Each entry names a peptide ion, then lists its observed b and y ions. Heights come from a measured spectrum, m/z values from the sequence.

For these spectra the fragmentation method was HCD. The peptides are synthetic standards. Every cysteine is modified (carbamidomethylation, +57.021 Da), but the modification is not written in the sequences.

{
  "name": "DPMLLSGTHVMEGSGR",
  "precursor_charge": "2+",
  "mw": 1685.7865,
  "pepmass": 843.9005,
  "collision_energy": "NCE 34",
  "peaks": [[175.12, 34, "y1"], [213.09, 19, "b2"], [344.13, 72, "b3"], [376.19, 20, "y4"], [457.21, 29, "b4"], [487.23, 34, "y9^2"], [505.24, 6, "y5"], [559.26, 13, "y11^2"], [570.30, 12, "b5"], [615.80, 6, "y12^2"], [636.28, 27, "y6"], [672.34, 10, "y13^2"], [735.35, 16, "y7"], [786.39, 17, "y15^2"], [872.40, 22, "y8"], [952.46, 4, "b9"], [973.45, 10, "y9"], [1030.47, 45, "y10"], [1117.51, 100, "y11"], [1230.59, 76, "y12"], [1343.67, 23, "y13"], [1474.71, 7, "y14"]]
}

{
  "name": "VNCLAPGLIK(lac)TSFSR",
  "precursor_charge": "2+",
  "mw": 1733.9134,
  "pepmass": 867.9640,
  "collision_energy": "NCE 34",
  "peaks": [[175.12, 6, "y1"], [214.12, 10, "b2"], [262.15, 1, "y2"], [409.22, 1, "y3"], [496.25, 4, "y4"], [512.30, 1, "y8^2"], [589.33, 3, "y10^2"], [597.30, 5, "y5"], [624.85, 1, "y11^2"], [655.32, 1, "b6"], [797.42, 11, "y6"], [910.50, 8, "y7"], [1080.60, 6, "y9"], [1138.63, 4, "b10"], [1177.66, 100, "y10"], [1248.69, 25, "y11"], [1361.78, 6, "y12"]]
}

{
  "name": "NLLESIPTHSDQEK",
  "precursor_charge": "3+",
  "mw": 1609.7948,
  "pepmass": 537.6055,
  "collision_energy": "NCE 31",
  "peaks": [[147.11, 28, "y1"], [202.61, 1, "y3^2"], [228.13, 59, "b2"], [276.16, 15, "y2"], [341.22, 24, "b3"], [372.17, 20, "y6^2"], [404.21, 9, "y3"], [470.26, 1, "b4"], [471.22, 92, "y8^2"], [519.24, 18, "y4"], [571.28, 15, "y10^2"], [604.30, 1, "b11^2"], [606.27, 21, "y5"], [635.80, 26, "y11^2"], [670.38, 17, "b6"], [692.34, 23, "y12^2"], [743.33, 17, "y6"], [748.88, 1, "y13^2"], [844.38, 19, "y7"], [941.43, 100, "y8"], [1054.52, 1, "y9"], [1141.55, 7, "y10"], [1270.59, 1, "y11"]]
}

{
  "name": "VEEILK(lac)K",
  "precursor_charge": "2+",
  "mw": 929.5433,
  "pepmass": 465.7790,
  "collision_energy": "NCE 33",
  "peaks": [[147.11, 37, "y1"], [229.12, 52, "b2"], [347.23, 79, "y2"], [358.16, 19, "b3"], [460.31, 51, "y3"], [471.24, 2, "b4"], [573.40, 58, "y4"], [702.44, 100, "y5"]]
}

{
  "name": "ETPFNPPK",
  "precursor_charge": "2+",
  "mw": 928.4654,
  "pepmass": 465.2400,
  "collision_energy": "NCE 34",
  "peaks": [[147.11, 16, "y1"], [228.13, 1, "y4^2"], [231.10, 6, "b2"], [244.17, 25, "y2"], [341.22, 100, "y3"], [350.19, 43, "y6^2"], [455.26, 22, "y4"], [602.33, 25, "y5"], [699.38, 40, "y6"]]
}

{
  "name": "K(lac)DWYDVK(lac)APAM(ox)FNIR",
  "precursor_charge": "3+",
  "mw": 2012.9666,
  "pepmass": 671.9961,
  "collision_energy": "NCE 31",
  "peaks": [[175.12, 41, "y1"], [288.20, 10, "y2"], [316.15, 36, "b2"], [402.25, 5, "y3"], [432.72, 71, "y7^2"], [468.24, 17, "y8^2"], [502.23, 38, "b3"], [549.31, 11, "y4"], [568.30, 2, "y9^2"], [575.77, 1, "b8^2"], [624.30, 3, "b9^2"], [665.29, 25, "b4"], [696.35, 9, "y5"], [767.39, 21, "y6"], [780.32, 27, "b5"], [864.44, 100, "y7"], [879.39, 30, "b6"], [935.48, 47, "y8"], [1079.50, 3, "b7"], [1135.59, 9, "y9"]]
}

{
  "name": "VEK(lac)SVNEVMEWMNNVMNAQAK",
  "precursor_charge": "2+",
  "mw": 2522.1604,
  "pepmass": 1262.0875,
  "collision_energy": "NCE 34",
  "peaks": [[147.11, 31, "y1"], [218.15, 34, "y2"], [229.12, 38, "b2"], [417.25, 36, "y4"], [429.23, 64, "b3"], [516.27, 22, "b4"], [531.29, 63, "y5"], [662.33, 100, "y6"], [761.40, 23, "y7"], [858.42, 37, "b7"], [989.48, 34, "y9"], [1120.52, 48, "y10"], [1306.60, 34, "y11"]]
}

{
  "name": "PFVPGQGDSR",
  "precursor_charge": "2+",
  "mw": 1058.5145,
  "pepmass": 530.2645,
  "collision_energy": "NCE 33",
  "peaks": [[175.12, 5, "y1"], [245.13, 70, "b2"], [262.15, 19, "y2"], [344.20, 11, "b3"], [358.67, 9, "y7^2"], [408.20, 2, "y8^2"], [434.20, 1, "y4"], [562.26, 1, "y5"], [619.28, 6, "y6"], [716.33, 100, "y7"], [798.38, 2, "b8"], [815.40, 15, "y8"], [962.47, 7, "y9"]]
}

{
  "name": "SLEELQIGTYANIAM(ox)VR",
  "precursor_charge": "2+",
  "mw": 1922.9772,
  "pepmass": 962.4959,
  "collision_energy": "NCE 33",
  "peaks": [[175.12, 21, "y1"], [201.12, 35, "b2"], [274.19, 6, "y2"], [330.17, 30, "b3"], [421.22, 6, "y3"], [459.21, 35, "b4"], [477.25, 3, "y8^2"], [492.26, 14, "y4"], [572.29, 14, "b5"], [605.34, 3, "y5"], [700.35, 9, "b6"], [719.39, 11, "y6"], [790.42, 14, "y7"], [813.44, 10, "b7"], [953.49, 21, "y8"], [1054.54, 16, "y9"], [1111.56, 100, "y10"], [1224.64, 40, "y11"], [1352.70, 20, "y12"], [1465.78, 6, "y13"]]
}

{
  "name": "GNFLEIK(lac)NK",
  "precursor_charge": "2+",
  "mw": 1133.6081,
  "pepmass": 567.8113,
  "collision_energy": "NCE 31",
  "peaks": [[147.11, 14, "y1"], [172.07, 95, "b2"], [261.16, 53, "y2"], [319.14, 51, "b3"], [352.20, 1, "y5^2"], [408.74, 1, "y6^2"], [432.22, 4, "b4"], [461.27, 42, "y3"], [482.28, 2, "y7^2"], [561.27, 4, "b5"], [574.36, 49, "y4"], [703.40, 100, "y5"], [816.48, 58, "y6"], [874.47, 1, "b7"], [963.55, 18, "y7"], [988.51, 1, "b8"]]
}

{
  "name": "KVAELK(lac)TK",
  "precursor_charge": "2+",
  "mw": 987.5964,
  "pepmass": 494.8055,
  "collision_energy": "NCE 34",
  "peaks": [[147.11, 14, "y1"], [228.17, 3, "b2"], [248.16, 30, "y2"], [281.18, 2, "y4^2"], [299.21, 3, "b3"], [371.23, 4, "b6^2"], [381.22, 2, "y6^2"], [428.25, 3, "b4"], [448.28, 100, "y3"], [561.36, 55, "y4"]]
}

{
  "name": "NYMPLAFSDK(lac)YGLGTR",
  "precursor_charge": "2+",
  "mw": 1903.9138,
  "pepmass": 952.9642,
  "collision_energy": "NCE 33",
  "peaks": [[175.12, 33, "y1"], [278.11, 45, "b2"], [333.19, 10, "y3"], [409.15, 29, "b3"], [503.29, 13, "y5"], [666.36, 7, "y6"], [748.89, 10, "y13^2"], [866.47, 28, "y7"], [981.50, 12, "y8"], [1068.53, 33, "y9"], [1215.60, 43, "y10"], [1286.64, 40, "y11"], [1399.72, 12, "y12"], [1496.77, 100, "y13"]]
}

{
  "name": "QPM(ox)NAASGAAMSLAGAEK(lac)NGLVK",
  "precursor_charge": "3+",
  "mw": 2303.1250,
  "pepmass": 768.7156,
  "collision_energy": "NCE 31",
  "peaks": [[147.11, 100, "y1"], [226.12, 11, "b2"], [359.27, 2, "y3"], [416.29, 15, "y4"], [465.77, 23, "y8^2"], [529.80, 7, "y10^2"], [530.33, 32, "y5"], [558.23, 26, "b5"], [629.27, 6, "b6"], [730.45, 14, "y6"], [766.41, 10, "y15^2"], [838.44, 21, "y17^2"], [844.36, 35, "b9"], [859.49, 27, "y7"], [915.40, 28, "b10"], [930.53, 30, "y8"], [973.44, 7, "b20^2"], [987.55, 77, "y9"], [1058.58, 100, "y10"], [1133.47, 15, "b12"], [1171.67, 16, "y11"], [1258.70, 6, "y12"], [1389.74, 10, "y13"]]
}